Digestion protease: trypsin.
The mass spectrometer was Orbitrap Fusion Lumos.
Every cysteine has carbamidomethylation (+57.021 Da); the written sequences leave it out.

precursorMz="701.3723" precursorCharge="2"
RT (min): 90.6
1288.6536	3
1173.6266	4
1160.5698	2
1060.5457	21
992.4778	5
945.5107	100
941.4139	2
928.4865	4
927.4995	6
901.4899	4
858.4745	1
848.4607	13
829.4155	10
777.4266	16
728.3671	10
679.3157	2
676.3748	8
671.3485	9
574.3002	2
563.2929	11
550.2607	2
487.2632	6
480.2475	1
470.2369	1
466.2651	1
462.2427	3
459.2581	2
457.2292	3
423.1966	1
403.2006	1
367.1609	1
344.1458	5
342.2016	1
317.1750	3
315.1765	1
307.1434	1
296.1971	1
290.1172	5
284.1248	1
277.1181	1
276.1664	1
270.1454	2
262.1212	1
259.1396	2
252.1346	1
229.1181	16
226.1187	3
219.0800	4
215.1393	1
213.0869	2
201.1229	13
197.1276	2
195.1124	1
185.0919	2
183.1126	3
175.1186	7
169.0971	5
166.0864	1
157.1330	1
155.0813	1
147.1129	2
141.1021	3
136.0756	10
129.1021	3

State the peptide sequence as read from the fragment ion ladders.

Neutral mass 1400.730 Da (precursor m/z 701.3723, 2+).

y series, read from the C-terminus, starting from water plus a proton (19.018):
y1 175.1186: +156.1008 = R
y2 276.1664: +101.0478 = T
y3 462.2427: +186.0763 = W
y4 563.2929: +101.0502 = T
y5 676.3748: +113.0819 = L/I
y6 777.4266: +101.0518 = T
y7 848.4607: +71.0341 = A
y8 945.5107: +97.0500 = P
y9 1060.5457: +115.0350 = D
y10 1173.6266: +113.0809 = L/I
y11 1288.6536: +115.0270 = D
Interval from the last y ion to the full peptide (MH+): 113.08 = L/I

The b-ion series, read from the N-terminus, with a start of 1.007 (one proton):
b2 229.1181: +228.1108 = a gap that could be D + L/I, or E + V, or M + P
b3 342.2016: +113.0835 = L/I
b4 457.2292: +115.0276 = D

Peptide matched to the spectrum: LDIDPATITWTR, computed mass 1400.730 Da. The mass differences alone cannot distinguish L from I.

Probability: 99%
Peak assignments:
141.1021 internal PA-CO
169.0971 internal PA
175.1186 y1
185.0919 internal DP-CO
197.1276 internal TI-H2O
201.1229 a2
213.0869 internal DP
215.1393 internal TI
229.1181 b2
252.1346 internal PAT-H2O
259.1396 y2-NH3
270.1454 internal PAT
276.1664 y2
284.1248 internal DPA
342.2016 b3
344.1458 internal DID
457.2292 b4
462.2427 y3
563.2929 y4
676.3748 y5
777.4266 y6
848.4607 y7
927.4995 y8-H2O
928.4865 y8-NH3
945.5107 y8
1060.5457 y9
1173.6266 y10
1288.6536 y11